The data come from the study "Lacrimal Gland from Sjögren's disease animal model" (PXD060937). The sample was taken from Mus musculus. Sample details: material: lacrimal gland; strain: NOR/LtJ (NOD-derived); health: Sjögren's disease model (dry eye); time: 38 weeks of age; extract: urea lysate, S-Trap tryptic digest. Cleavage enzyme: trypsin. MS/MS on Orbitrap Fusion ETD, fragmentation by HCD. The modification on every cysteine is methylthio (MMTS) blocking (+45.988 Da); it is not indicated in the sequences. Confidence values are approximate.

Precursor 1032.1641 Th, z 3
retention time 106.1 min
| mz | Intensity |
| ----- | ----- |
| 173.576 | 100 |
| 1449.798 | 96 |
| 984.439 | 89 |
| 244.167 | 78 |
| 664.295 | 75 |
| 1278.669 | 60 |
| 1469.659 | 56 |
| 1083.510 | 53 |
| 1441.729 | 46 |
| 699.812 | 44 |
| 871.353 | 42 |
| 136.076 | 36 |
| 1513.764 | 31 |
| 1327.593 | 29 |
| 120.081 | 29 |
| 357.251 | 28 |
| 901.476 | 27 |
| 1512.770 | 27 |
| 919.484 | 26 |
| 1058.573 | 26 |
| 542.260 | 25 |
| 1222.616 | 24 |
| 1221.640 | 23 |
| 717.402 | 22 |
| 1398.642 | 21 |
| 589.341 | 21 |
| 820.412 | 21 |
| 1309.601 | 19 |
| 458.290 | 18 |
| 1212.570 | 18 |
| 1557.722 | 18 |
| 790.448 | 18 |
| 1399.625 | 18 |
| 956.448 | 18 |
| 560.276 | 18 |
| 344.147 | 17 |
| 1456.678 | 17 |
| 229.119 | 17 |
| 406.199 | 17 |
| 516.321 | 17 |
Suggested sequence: ADVIHACDIVEDAAIAYGYNNIQMTLPK
Posterior probability: 99%
Lower-ranked matches: none
Modified residues: only the fixed ones | Molecular formula: C135H212N34O43S3 | Cleavages seen: 16 of 27 | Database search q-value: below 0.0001 | Source protein: Phenylalanine--tRNA ligase beta subunit (Farsb, Q9WUA2) | Protein positions: 356-383 | Protein's organism: Mus musculus | Residues whose order the peaks leave open: A1-D8, N20-I22, M24-T25, P27-K28
Ion assignments:
136.076	Imm-Y
229.119	int. DI
244.167	y2
344.147	int. VED
357.251	y3
542.260	b10^2+
589.341	y5
664.295	b12^2+
699.812	b13^2+
717.402	y6
871.353	b8
956.448	a9
984.439	b9
1058.573	y9
1083.510	b10
1212.570	b11
1221.640	y10
1278.669	y11
1327.593	b12
1441.729	y12
1469.659	b14
1512.770	y13
1513.764	y13 iso1